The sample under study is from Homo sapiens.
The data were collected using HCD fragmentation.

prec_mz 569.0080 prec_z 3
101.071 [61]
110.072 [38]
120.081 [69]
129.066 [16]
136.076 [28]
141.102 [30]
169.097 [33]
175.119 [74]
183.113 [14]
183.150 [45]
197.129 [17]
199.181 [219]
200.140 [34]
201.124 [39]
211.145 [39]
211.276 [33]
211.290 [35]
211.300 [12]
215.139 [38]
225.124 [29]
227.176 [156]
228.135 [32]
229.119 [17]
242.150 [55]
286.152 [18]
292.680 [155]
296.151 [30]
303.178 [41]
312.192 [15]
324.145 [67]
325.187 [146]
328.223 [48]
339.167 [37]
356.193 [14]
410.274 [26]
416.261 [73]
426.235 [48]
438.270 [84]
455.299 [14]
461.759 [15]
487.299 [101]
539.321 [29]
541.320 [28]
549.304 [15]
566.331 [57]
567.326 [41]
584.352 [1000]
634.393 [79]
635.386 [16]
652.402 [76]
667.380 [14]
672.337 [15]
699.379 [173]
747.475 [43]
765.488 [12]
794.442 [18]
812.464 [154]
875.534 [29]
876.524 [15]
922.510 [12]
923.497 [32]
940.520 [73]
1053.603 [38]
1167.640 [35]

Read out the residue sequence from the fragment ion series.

The uncharged mass of the precursor at m/z 569.0080 (3+) is 1704.002 Da.

y series read C-terminus first; origin at water plus a proton (19.018):
y1 175.119: +156.101 = R
y2 303.178: +128.059 = Q
y3 416.261: +113.083 = L/I
y4 487.299: +71.038 = A
y5 584.352: +97.053 = P
y6 699.379: +115.027 = D
y7 812.464: +113.085 = L/I
y8 940.520: +128.056 = Q
y9 1053.603: +113.083 = L/I
y10 1167.640: +114.037 = N
Last y -> MH+ (whole peptide): 537.37 = a gap (residues unknown)

We read the b series from the N-terminus, starting from a proton (1.007):
b2 227.176: +226.169 = tentatively L/I + L/I
b3 328.223: +101.047 = T
b? 652.402: +324.179 = a gap (residues unknown)
b? 765.488: +113.086 = L/I

b 328.223 plus y 1167.640 differs from the neutral mass plus two protons by 210.15 = a gap that may be L/I + P (this step gives no order)

Together the steps give (226.169 Da)T(210.15 Da)NLQLDPALQR, with each open stretch written as its mass. L = Leu or Ile.

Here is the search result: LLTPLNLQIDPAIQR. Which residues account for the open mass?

Gap 226.169 -> LL (226.168)
Gap 210.15 -> PL (210.137)
The whole peptide comes to 1703.993 Da, against 1704.002 measured.

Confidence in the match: 99%
Assigned peaks:
- 101.071: Q immonium
- 141.102: int(PA-CO)
- 169.097: int(PA)
- 175.119: y1
- 183.150: int(PL-CO)
- 197.129: int(LT-H2O)
- 199.181: a2
- 200.140: int(LN-CO)
- 201.124: int(ID-CO)
- 211.145: int(PL)
- 215.139: int(LT)
- 227.176: b2
- 228.135: int(LN)
- 229.119: int(ID)
- 242.150: int(LQ)
- 286.152: y2-NH3
- 292.680: y5^2
- 303.178: y2
- 312.192: int(LTP)
- 325.187: int(PLN)
- 328.223: b3
- 356.193: int(NLQ)
- 416.261: y3
- 426.235: int(TPLN)
- 438.270: int(PLNL)
- 461.759: y8-H2O^2
- 487.299: y4
- 566.331: int(PLNLQ)
- 567.326: y5-NH3
- 584.352: y5
- 634.393: b6-H2O
- 652.402: b6
- 699.379: y6
- 747.475: b7-H2O
- 765.488: b7
- 812.464: y7
- 875.534: b8-H2O
- 876.524: b8-NH3
- 922.510: y8-H2O
- 923.497: y8-NH3
- 940.520: y8
- 1053.603: y9
- 1167.640: y10